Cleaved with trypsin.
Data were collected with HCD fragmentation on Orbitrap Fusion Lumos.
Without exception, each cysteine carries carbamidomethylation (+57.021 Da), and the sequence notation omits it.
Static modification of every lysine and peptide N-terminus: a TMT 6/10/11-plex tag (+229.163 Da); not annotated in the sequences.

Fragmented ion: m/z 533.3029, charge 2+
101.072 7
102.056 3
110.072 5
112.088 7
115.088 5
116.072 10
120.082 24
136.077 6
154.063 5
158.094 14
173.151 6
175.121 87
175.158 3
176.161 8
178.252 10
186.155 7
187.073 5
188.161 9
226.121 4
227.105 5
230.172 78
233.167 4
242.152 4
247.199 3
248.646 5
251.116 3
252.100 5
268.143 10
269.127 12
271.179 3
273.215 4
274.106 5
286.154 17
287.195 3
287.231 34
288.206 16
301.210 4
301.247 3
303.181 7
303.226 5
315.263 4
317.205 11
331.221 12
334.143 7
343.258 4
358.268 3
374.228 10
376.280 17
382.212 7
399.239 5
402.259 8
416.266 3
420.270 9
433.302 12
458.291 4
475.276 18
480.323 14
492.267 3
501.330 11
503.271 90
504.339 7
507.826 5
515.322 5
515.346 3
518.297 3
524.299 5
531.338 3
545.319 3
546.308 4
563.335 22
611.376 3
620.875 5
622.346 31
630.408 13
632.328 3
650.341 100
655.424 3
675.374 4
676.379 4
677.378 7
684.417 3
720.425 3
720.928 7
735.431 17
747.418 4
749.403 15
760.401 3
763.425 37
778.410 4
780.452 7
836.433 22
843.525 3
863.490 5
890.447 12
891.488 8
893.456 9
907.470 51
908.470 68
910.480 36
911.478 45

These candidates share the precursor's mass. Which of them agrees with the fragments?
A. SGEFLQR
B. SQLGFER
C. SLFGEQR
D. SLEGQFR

A, sequence SGEFLQR.

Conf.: 99%
Fragment assignments:
175.121  y1
303.181  y2
416.266  y3
563.335  y4
749.403  y6
317.205  b1
374.228  b2
503.271  b3
650.341  b4
763.425  b5
891.488  b6
158.094  y1-17
286.154  y2-17
399.239  y3-17
546.308  y4-17
632.328  b4-18
475.276  a3
622.346  a4
735.431  a5
863.490  a6
524.299  prec-18^2+
334.143  int GEF
101.072  immonium Q
102.056  immonium E
112.088  immonium R-17
120.082  immonium F
230.172  cleaved tag